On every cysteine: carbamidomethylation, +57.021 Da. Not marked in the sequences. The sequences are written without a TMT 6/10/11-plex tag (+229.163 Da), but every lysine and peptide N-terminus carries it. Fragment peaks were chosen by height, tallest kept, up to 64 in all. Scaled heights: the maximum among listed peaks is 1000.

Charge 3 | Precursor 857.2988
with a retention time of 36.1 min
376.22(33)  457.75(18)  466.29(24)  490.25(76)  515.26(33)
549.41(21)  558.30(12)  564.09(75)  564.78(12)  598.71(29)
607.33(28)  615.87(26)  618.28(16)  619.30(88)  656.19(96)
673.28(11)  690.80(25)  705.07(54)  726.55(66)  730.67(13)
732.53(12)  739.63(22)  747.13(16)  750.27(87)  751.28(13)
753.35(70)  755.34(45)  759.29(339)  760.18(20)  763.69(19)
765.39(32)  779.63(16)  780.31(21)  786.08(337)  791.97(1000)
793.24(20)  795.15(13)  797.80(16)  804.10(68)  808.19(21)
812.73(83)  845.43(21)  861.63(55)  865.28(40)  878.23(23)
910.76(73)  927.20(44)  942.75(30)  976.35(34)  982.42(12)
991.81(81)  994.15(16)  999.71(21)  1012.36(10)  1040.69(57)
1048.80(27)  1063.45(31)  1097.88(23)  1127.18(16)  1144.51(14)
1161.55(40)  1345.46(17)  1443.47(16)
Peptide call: YRS[Phospho]S[Phospho]EDS[Phospho]DS[Phospho]EDMENK
Confidence: confident, 98%
Monoisotopic mass: 2568.8813 Da; Precursor mass error: -2.6 ppm; Bonds covered: 8 of 14; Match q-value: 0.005; Species: Homo sapiens; Neutral mass: 2568.875 Da; Order taken from the database: Y1-R2, S3-E5, S7-D8, S9-D11
Labelled peaks:
376.22,y1
490.25,y2
619.30,y3
750.27,y4
1161.55,y7
1443.47,y9
549.41,b2
1012.36,b5
705.07,b8++
910.76,b11++
1097.88,b14++
1063.45,y7-H3PO4
1345.46,y9-H3PO4
618.28,b3-H3PO4
515.26,b6-H3PO4++
598.71,b7-H3PO4++
656.19,b8-H3PO4++
739.63,b9-H3PO4++
804.10,b10-H3PO4++
861.63,b11-H3PO4++
927.20,b12-H3PO4++
991.81,b13-H3PO4++
1048.80,b14-H3PO4++
751.28,y4 13C

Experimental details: The sample analysed here came from Homo sapiens. Sample conditions: strain: HEK293T; material: cells; extract: phosphopeptide enrichment (Fe-NTA); fraction: 1. The proteins were cleaved with trypsin. The instrument was Orbitrap Fusion Lumos, and the fragmentation method was CID. MS2 resolution: low (0.5 m/z tolerance).